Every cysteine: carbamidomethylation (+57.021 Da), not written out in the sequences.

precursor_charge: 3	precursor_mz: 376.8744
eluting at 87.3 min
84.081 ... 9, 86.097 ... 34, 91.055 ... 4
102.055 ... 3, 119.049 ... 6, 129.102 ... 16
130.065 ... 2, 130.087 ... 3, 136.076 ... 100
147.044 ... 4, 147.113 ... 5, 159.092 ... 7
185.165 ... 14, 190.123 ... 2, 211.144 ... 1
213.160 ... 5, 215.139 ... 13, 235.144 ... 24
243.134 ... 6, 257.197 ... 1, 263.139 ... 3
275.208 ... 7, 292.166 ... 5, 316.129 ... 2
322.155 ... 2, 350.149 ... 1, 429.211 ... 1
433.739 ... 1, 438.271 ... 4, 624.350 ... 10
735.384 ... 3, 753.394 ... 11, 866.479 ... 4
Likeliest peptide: YVLEWYKK
Confidence in the match: confident, 99%
Mods: none
Elemental formula: C57H81N11O13
Theoretical neutral mass: 1127.6015 Da
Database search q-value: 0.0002
Measured neutral mass: 1127.601 Da
Ion assignments:
ion	m/z
imm K-NH3	84.081
imm L/I	86.097
imm E	102.055
y1-H2O	129.102
y1-NH3	130.087
imm Y	136.076
y1	147.113
imm W	159.092
int. VL-CO	185.165
int. VL	213.160
int. LE-CO	215.139
a2	235.144
int. LE	243.134
y2-H2O	257.197
b2	263.139
y2	275.208
int. YK	292.166
int. EW	316.129
int. WY-CO	322.155
int. WY	350.149
int. LEW	429.211
y6^2	433.739
y3	438.271
y4	624.350
y5-H2O	735.384
y5	753.394
y6	866.479

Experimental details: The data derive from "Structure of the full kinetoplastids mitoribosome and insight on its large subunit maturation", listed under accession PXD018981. Species listed for the study: Leishmania tarentolae and Trypanosoma cruzi cruzi. Proteins were cut into peptides with trypsin. Mass spectrometer used: Q Exactive.